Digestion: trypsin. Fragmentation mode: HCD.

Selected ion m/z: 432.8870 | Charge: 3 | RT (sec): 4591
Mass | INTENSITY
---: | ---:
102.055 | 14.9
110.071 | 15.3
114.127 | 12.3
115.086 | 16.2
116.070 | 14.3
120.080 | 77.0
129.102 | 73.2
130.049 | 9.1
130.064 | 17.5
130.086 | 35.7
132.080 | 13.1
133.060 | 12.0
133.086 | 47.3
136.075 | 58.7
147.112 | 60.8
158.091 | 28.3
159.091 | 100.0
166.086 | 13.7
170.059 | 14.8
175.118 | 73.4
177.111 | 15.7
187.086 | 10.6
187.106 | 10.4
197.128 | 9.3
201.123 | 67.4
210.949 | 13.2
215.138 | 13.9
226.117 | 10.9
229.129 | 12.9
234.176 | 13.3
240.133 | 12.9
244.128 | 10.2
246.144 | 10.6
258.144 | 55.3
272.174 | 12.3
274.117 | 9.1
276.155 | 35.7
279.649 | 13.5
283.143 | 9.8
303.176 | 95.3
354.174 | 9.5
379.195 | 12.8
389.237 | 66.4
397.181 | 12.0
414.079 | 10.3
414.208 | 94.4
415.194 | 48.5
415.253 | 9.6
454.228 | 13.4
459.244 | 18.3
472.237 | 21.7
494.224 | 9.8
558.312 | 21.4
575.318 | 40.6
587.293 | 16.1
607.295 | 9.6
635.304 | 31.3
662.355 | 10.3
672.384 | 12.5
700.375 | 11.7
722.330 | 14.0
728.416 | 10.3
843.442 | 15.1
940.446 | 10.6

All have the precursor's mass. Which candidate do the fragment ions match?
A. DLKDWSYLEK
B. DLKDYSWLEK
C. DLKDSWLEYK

Answer: B
b and y ions with a match: 5 for A, 9 for B and 3 for C.

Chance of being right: 99%
What each peak is:
  159.091 imm. W
  129.102 y1-H2O+
  201.123 a2+
  389.237 y3+
  147.112 y1+
  136.075 imm. Y
  258.144 y2-H2O+
  575.318 y4+
  276.155 y2+
  130.086 y1-NH3+
  635.304 b5+
  472.237 b4+
  102.055 imm. E
  722.330 b6+
  279.649 y4-NH3++
  454.228 b4-H2O+
  940.446 y7+
  662.355 y5+
  494.224 internal-KDYS